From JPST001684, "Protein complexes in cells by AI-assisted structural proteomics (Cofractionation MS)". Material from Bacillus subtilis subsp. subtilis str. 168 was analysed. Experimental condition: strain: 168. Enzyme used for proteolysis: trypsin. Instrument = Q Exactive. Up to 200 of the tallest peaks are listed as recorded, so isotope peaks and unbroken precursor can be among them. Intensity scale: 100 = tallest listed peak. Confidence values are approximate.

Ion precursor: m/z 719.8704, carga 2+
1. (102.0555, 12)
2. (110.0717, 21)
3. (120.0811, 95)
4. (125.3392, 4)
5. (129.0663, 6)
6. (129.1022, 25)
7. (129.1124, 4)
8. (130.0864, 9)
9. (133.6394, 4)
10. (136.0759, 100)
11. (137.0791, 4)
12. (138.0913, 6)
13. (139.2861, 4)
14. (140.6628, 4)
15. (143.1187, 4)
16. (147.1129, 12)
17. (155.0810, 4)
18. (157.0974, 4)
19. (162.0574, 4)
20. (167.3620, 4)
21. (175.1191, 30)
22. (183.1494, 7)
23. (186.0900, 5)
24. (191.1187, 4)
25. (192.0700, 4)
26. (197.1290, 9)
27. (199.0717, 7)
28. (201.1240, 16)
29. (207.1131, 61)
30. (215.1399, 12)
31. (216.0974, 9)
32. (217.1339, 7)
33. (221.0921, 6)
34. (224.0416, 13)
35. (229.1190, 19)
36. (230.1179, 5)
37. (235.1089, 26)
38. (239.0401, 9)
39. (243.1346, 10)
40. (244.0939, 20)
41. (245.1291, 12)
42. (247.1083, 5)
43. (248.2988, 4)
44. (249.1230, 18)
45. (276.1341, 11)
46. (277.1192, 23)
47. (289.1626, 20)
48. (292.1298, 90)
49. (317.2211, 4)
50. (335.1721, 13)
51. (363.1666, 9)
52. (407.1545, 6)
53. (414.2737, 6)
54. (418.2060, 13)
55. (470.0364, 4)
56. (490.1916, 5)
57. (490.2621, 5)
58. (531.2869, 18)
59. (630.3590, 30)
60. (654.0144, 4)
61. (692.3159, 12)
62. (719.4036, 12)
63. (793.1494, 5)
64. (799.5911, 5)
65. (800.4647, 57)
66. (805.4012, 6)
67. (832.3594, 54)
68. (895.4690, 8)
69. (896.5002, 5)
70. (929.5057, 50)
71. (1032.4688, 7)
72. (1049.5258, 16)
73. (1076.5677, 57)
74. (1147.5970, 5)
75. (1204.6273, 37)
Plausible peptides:
* AYGAFEGIVLENR (prob. 99%)
PTMs: none | Elemental formula: C65H99N17O20 | Calculated monoisotopic mass: 1437.7252 Da | Mass error: +0.7 ppm | Bond coverage: 10 of 12 | From protein: Bifunctional cytochrome P450/NADPH--P450 reductase 2 (cypB, O08336) | Protein positions: 662-674 | Organism: Bacillus subtilis
Peak labels:
136.0759	Y immonium
120.0811	F immonium
292.1298	b3
207.1131	a2
800.4647	y7
1076.5677	y9
929.5057	y8
1204.6273	y11
175.1191	y1
630.3590	y5
235.1089	b2
277.1192	int FE
244.0939	int EN
289.1626	y2
531.2869	y4
249.1230	int FE-28
418.2060	y3
335.1721	a4
102.0555	E immonium
215.1399	int LE-28
276.1341	int GAF
243.1346	int LE
216.0974	int EN-28
363.1666	b4
221.0921	int YG
129.0663	int GA
1147.5970	y10
129.1124	R immonium
137.0791	Y immonium M+1